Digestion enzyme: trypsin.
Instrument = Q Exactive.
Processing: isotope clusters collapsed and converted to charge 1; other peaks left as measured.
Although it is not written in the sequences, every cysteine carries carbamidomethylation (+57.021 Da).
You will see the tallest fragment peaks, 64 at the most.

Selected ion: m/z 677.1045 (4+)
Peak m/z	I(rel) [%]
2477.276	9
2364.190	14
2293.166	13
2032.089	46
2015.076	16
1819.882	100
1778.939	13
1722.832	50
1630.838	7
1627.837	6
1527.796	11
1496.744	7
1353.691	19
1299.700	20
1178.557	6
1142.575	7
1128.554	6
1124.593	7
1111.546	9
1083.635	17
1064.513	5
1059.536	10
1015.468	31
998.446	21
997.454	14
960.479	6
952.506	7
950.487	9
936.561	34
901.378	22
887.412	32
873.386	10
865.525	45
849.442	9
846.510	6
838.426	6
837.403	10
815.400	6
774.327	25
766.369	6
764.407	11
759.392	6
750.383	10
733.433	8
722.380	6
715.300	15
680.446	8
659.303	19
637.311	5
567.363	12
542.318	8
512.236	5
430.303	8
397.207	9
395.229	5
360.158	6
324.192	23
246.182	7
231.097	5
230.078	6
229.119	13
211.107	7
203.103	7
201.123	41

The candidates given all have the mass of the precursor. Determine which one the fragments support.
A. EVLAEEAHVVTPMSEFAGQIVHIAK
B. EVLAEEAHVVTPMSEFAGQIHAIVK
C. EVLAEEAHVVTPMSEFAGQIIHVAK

Candidate B.

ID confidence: 99%
Annotation: [(201.12, "a2"), (211.11, "b2-H2O"), (229.12, "b2"), (246.18, "y2"), (324.19, "b3-H2O"), (395.23, "b4-H2O"), (430.30, "y4"), (542.32, "y10^2"), (567.36, "y5"), (680.45, "y6"), (764.41, "y14^2"), (865.53, "y8"), (936.56, "y9"), (960.48, "b9-H2O"), (1059.54, "b10-H2O"), (1083.64, "y10"), (1299.70, "y12"), (1527.80, "y14"), (2293.17, "y21"), (2364.19, "y22"), (2477.28, "y23")]